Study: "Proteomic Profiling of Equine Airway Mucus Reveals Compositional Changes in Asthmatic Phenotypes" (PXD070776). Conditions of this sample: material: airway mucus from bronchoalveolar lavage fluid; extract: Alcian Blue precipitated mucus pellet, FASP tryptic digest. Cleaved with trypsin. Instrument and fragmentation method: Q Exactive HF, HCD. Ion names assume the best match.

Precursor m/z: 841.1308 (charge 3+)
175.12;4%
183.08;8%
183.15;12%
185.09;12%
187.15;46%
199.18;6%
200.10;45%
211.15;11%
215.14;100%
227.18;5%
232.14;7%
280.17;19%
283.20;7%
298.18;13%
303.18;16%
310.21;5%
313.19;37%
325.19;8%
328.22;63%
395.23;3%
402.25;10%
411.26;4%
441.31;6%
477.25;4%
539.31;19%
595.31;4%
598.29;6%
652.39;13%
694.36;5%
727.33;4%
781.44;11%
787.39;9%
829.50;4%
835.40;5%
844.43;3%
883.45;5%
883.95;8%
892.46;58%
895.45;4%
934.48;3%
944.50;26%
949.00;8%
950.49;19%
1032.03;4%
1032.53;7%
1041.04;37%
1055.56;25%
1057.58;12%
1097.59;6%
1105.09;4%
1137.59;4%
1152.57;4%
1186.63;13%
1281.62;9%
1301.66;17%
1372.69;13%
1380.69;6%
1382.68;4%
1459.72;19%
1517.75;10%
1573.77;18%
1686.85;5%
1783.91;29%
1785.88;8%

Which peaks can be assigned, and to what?
175.12  y1 +R
232.14  y2 +G
303.18  y3 +A
402.25  y4 +V
539.31  y5 +H
652.39  y6 +L
781.44  y7 +E
944.50  y8 +Y
1057.58  y9 +I
1186.63  y10 +E
1301.66  y11 +D
1372.69  y12 +A
1459.72  y13 +S
1573.77  y14 +N
787.39  y14++
1686.85  y15 +L
1783.91  y16 +P
892.46  y16++
949.00  y17++ +L
1041.04  y19++ +PS
1097.59  y20++ +L
215.14  b2 +TL
328.22  b3 +I
441.31  b4 +L
883.45  y16-H2O++
883.95  y16-NH3++
1032.03  y19-H2O++
1032.53  y19-NH3++
310.21  b3-H2O
187.15  a2
183.15  internal-LP-CO
185.09  internal-PS
199.18  internal-LI-CO
211.15  internal-LP
227.18  internal-LI
280.17  internal-LPS-H2O
298.18  internal-LPS
325.19  internal-PLN
395.23  internal-PSLP
411.26  internal-ILPS
598.29  internal-PLNSAD

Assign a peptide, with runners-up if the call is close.
TLILPSLPLNSADEIYELHVAGR (confidence 99%)

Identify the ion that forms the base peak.
The peak at m/z 215.14 is b2: the first 2 residues (TL), charge 1+.

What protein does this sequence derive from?
CD109 antigen (CD109, A0A3Q2H3X2), residues 162 to 184.